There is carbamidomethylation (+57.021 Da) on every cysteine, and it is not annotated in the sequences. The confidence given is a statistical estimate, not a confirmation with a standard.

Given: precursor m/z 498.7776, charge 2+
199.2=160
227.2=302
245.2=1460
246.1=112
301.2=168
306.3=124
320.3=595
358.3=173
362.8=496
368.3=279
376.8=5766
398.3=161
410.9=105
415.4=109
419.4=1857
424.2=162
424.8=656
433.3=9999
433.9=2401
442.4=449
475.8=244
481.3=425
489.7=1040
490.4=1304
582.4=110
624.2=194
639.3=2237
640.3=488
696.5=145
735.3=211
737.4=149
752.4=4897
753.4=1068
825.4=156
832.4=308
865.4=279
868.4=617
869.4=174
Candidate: ANHTGTGLLL
Confidence: very high
Molecular formula: C43H73N13O14
Monoisotopic mass: 995.5400 Da
Explained intensity: 73%
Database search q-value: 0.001
Source protein: Lysosomal acid glucosylceramidase (GBA1, P04062)
Location: 97-106
Order not shown by the fragments: A1-G5, T6-G7
Fragment matches:
- 433.3: b9^2+
- 376.8: b8^2+
- 752.4: b8
- 639.3: b7
- 245.2: y2
- 753.4: b8 isotope
- 489.7: p-H2O^2+
- 320.3: b7^2+
- 640.3: b7 isotope
- 481.3: b5
- 227.2: y2-H2O
- 865.4: b9
- 735.3: b8-NH3
- 358.3: y3

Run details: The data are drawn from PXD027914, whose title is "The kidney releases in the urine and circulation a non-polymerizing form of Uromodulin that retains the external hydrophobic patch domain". Organism: Homo sapiens. Recorded for this sample: method: Orbitrap Fusion Lumos, chymotrypsin digest, CID. Protein digestion was performed with chymotrypsin. Fragmentation by CID. Fragments were measured at unit resolution, so match them within 0.5 m/z.